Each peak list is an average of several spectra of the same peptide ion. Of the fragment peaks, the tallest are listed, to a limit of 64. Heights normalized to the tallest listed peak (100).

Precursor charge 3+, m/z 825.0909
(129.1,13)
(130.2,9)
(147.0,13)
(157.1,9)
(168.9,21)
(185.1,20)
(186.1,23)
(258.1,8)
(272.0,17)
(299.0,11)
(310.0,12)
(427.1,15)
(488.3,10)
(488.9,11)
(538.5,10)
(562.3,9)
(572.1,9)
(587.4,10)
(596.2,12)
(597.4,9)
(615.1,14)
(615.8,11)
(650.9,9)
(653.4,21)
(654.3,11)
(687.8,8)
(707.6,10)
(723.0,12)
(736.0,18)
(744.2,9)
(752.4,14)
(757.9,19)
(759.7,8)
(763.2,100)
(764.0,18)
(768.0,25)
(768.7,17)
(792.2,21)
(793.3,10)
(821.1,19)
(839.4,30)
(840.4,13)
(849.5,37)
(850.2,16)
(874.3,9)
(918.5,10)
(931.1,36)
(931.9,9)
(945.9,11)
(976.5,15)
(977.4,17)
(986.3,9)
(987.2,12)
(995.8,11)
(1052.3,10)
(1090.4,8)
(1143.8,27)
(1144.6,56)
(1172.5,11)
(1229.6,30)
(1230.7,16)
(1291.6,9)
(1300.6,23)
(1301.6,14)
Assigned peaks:
m/z 1144.6: y23 2+
m/z 849.5: y18 2+
m/z 931.1: y19 2+
m/z 1229.6: y12
m/z 839.4: y8
m/z 186.1: y3 2+ or b2
m/z 1300.6: y13
m/z 653.4: y6
m/z 168.9: b2-NH3
m/z 821.1: y17 2+
m/z 272.0: y2
m/z 1230.7: y12 iso1
m/z 976.5: y9
m/z 752.4: y7
m/z 1301.6: y13 iso1
m/z 840.4: y8 iso1
m/z 596.2: y5
m/z 654.3: y6 iso1
m/z 1172.5: y11
m/z 587.4: b12 2+
m/z 707.6: y14 2+
m/z 1052.3: b22 2+ or y21 2+
m/z 650.9: y13 2+
Plausible peptides:
  GQPSN[+0.9840]QYGGGLLAGPVHSVGPQVPR, 0.50
  GQPSNQ[+0.9840]YGGGLLAGPVHSVGPQVPR, 0.50
Too few site-determining ions to place the modification firmly.

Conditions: The sample material stems from Zea mays. Fragmentation = HCD. Fragments were measured at unit resolution, so match them within 0.5 m/z.